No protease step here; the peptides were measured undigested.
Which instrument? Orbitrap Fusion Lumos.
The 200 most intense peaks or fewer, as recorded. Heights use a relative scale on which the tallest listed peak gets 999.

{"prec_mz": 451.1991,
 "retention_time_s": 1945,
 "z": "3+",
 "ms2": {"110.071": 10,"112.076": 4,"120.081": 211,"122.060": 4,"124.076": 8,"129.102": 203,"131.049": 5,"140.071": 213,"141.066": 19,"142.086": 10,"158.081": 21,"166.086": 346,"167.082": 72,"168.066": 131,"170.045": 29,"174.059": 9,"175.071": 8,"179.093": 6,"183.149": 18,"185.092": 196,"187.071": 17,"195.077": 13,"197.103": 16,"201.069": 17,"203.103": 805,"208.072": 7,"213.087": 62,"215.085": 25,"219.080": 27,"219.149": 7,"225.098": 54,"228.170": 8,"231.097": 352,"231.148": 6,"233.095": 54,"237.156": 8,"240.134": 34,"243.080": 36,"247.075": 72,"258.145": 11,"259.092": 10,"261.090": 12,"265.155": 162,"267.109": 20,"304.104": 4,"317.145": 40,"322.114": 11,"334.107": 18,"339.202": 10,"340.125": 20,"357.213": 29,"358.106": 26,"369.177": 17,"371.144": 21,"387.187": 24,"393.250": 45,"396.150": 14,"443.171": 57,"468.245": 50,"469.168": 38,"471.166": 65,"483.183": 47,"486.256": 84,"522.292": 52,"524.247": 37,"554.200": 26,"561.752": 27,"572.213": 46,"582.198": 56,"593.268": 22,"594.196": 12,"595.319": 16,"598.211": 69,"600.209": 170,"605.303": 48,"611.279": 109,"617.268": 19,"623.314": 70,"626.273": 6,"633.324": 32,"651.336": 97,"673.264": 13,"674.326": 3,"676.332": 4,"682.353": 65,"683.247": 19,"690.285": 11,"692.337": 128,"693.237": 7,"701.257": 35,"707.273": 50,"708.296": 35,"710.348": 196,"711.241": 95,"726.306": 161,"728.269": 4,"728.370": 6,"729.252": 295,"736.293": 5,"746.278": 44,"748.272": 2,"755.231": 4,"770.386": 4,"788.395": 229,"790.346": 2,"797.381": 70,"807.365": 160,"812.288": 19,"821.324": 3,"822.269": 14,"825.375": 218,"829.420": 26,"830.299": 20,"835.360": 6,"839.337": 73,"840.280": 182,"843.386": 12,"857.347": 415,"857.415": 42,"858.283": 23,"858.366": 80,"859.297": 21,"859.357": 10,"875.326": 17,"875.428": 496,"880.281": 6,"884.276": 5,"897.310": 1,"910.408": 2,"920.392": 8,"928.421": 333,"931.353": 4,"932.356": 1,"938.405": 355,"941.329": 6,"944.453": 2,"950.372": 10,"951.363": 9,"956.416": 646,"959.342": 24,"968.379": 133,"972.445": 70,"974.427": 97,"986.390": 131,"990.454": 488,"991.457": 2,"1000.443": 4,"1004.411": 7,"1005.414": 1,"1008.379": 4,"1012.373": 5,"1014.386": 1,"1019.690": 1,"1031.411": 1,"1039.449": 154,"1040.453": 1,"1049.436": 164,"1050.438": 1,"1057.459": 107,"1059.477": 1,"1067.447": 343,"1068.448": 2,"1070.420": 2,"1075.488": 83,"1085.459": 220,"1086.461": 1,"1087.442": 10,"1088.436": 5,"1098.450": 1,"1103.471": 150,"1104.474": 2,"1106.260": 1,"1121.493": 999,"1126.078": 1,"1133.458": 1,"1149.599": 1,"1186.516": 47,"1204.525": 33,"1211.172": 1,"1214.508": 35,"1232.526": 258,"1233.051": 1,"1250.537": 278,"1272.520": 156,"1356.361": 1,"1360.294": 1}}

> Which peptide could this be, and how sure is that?
TEMDSHEEKVF [firm]

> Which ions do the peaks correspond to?
166.09 -> y1 +F, 265.16 -> y2 +V, 393.25 -> y3 +K, 522.29 -> y4 +E, 651.34 -> y5 +E, 788.40 -> y6 +H, 875.43 -> y7 +S, 990.45 -> y8 +D, 1121.49 -> y9 +M, 1250.54 -> y10 +E, 231.10 -> b2 +TE, 701.26 -> b6, 830.30 -> b7 +E, 959.34 -> b8 +E, 1087.44 -> b9 +K, 1186.52 -> b10 +V, 633.32 -> y5-H2O, 770.39 -> y6-H2O, 857.42 -> y7-H2O, 972.45 -> y8-H2O, 1232.53 -> y10-H2O, 213.09 -> b2-H2O, 683.25 -> b6-H2O, 812.29 -> b7-H2O, 941.33 -> b8-H2O, 471.17 -> b8-H2O²⁺, 1070.42 -> b9-NH3, 203.10 -> a2, 673.26 -> a6, 931.35 -> a8, 197.10 -> SH-CO internal, 219.08 -> MD-CO internal, 225.10 -> SH internal, 228.17 -> KV internal, 233.10 -> EM-CO internal, 240.13 -> EK-H2O internal, 243.08 -> EM-H2O internal, 247.08 -> MD internal, 258.15 -> EK internal, 259.09 -> EE internal, 261.09 -> EM internal, 267.11 -> HE internal, 322.11 -> DSH-H2O internal, 334.11 -> MDS internal, 339.20 -> EKV-H2O internal, 340.13 -> DSH internal, 357.21 -> EKV internal, 369.18 -> EEK-H2O internal, 387.19 -> EEK internal, 396.15 -> HEE internal, 469.17 -> DSHE internal, 483.18 -> SHEE internal, 486.26 -> EEKV internal, 524.25 -> HEEK internal, 110.07 -> immonium H, 120.08 -> immonium F, 932.36 -> a8 isotope, 991.46 -> y8 isotope

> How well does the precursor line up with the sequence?
-0.5 ppm, based on a calculated m/z of 451.1993.

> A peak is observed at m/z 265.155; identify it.
m/z 265.155 corresponds to y2, i.e. the last 2 residues (VF), charge 1+.

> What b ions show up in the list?
b2, b6, b7, b8, b9 and b10.

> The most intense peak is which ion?
At m/z 1121.493: y9, corresponding to the last 9 residues (MDSHEEKVF), charge 1+.